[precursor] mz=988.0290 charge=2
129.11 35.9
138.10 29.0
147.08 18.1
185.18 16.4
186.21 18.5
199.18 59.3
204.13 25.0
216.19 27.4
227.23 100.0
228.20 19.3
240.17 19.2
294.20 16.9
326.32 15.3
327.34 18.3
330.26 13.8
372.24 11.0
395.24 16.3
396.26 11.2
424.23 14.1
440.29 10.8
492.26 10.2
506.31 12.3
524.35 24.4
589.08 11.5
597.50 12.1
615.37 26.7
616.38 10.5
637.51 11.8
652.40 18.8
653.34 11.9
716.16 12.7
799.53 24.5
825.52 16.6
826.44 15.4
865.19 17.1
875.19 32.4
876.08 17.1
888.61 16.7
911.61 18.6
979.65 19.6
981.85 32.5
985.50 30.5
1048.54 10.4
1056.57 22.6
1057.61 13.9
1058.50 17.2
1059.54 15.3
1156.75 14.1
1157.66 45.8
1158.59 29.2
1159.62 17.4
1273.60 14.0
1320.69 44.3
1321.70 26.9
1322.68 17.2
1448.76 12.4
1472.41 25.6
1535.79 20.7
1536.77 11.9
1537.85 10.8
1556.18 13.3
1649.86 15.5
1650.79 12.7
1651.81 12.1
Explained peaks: 129.11 [y1-H2O], 147.08 [y1], 199.18 [a2], 227.23 [b2], 294.20 [y2], 326.32 [b3], 395.24 [y3], 440.29 [b4], 506.31 [y4-H2O], 524.35 [y4], 637.51 [b6-H2O], 652.40 [y5], 799.53 [y6], 825.52 [y14^2], 875.19 [y15^2], 985.50 [y8], 1056.57 [y9], 1057.61 [y9 isotope], 1157.66 [y10], 1158.59 [y10 isotope], 1320.69 [y11], 1321.70 [y11 isotope], 1448.76 [y12], 1535.79 [y13], 1536.77 [y13 isotope], 1649.86 [y14], 1650.79 [y14 isotope]
Ranked matches:
  ILVNSQYTASVFKETFK (99%)
Formula: C92H143N21O27
Mass error: -1.4 ppm
Matched intensity: 53%
Backbone bonds with an ion: 14 of 16
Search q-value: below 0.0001
Protein match: Alpha-1,3/1,6-mannosyltransferase ALG2 (Alg2, Q9DBE8)
Protein positions: 173-189
Protein's organism: Mus musculus
Measured neutral mass: 1974.043 Da

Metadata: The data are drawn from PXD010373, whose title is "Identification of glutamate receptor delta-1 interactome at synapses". Species sampled: Mus musculus. Sample details: strain: Swiss; material: brain synaptic membrane fraction; time: postnatal day 15; extract: immunoprecipitation, on-bead tryptic digest. Proteolysis: trypsin. Instrument: Orbitrap Fusion Lumos; fragmentation: HCD. Low-resolution MS/MS; allow 0.5 m/z on fragment masses.